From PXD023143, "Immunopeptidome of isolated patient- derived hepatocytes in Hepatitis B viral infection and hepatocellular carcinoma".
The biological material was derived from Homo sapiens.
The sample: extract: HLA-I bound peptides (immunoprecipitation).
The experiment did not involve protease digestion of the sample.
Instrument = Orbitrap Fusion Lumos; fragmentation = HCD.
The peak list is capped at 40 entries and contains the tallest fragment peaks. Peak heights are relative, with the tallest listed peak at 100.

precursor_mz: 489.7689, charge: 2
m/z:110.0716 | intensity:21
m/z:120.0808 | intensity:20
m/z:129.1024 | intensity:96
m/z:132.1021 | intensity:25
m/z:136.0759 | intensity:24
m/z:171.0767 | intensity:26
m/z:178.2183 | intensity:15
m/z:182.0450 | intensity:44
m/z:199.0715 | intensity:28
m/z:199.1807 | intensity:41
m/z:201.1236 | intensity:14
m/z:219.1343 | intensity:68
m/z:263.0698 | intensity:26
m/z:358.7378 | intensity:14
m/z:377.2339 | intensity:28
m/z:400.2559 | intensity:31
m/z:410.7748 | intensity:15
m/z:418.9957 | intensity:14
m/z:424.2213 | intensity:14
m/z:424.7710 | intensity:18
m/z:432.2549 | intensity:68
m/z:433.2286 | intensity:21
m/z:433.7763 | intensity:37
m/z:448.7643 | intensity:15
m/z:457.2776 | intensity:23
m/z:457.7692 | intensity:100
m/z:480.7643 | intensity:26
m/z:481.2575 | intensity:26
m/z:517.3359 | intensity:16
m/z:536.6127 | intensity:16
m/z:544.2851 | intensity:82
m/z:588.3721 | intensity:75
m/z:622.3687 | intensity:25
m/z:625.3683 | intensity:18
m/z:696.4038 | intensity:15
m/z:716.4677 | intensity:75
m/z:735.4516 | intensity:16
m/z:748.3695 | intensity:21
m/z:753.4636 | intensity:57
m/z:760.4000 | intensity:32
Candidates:
- DM(+15.99)KAKVASL, probability 0.99
Backbone bonds with an ion: 6 of 8
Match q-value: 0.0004
Taxon: Homo sapiens
Order not fixed by the main ion series: K5-A7
Ion assignments:
| m/z | ion |
|---|---|
| 132.1021 | y1+ |
| 199.0715 | b2-CH4SO+ |
| 201.1236 | y2-H2O+ |
| 219.1343 | y2+ |
| 263.0698 | b2+ |
| 358.7378 | y7++ |
| 400.2559 | y8-CH4SO++ |
| 424.2213 | b8++ |
| 432.2549 | y8++ |
| 457.7692 | precursor-CH4SO++ |
| 480.7643 | precursor-H2O++ |
| 481.2575 | precursor-NH3++ |
| 517.3359 | y5+ |
| 588.3721 | y6+ |
| 625.3683 | b6-CH4SO+ |
| 696.4038 | b7-CH4SO+ |
| 716.4677 | y7+ |
| 760.4000 | b7+ |